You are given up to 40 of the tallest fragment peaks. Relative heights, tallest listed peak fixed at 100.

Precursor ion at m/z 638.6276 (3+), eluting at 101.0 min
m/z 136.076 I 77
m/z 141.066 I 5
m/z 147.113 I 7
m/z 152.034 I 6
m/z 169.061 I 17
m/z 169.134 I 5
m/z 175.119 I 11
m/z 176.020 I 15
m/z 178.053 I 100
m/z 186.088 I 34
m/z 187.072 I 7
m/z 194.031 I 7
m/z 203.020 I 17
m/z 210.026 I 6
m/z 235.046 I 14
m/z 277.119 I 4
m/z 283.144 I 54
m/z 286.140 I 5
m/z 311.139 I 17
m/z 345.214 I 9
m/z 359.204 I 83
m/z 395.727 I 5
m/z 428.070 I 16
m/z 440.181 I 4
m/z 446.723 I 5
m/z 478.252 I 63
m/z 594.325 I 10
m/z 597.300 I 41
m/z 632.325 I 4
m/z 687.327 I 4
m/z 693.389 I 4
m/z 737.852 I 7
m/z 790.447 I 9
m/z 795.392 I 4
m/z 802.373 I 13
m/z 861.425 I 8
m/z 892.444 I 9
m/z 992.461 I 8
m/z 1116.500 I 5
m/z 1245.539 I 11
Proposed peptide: YFETTMADPRDLDPSR (probable, 90%)
Modifications: none
Molecular formula: C82H124N22O29S
Monoisotopic mass: 1912.8625 Da
Precursor error: -0.8 ppm
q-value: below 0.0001
Source protein: Kinteoplast poly(A) polymerase complex 1 subunit (LtaPh_3228700, A0A640KPE5)
Species: Leishmania tarentolae
Order not fixed by the main ion series: Y1-F2, T5-D8, P9-D13, P14-S15
Ion assignments:
175.119,y1
359.204,y3
478.252,y8^2
687.327,y12^2
737.852,y13^2
802.373,y14^2
311.139,b2
440.181,b3
283.144,a2
187.072,int(AD)
277.119,int(FE)
597.300,int(PRDLD)
136.076,imm(Y)

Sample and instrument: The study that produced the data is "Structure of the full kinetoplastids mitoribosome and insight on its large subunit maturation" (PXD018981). Species in the dataset: Leishmania tarentolae and Trypanosoma cruzi cruzi. The enzyme used for digestion was trypsin. Mass spectrometer Q Exactive, fragmentation HCD.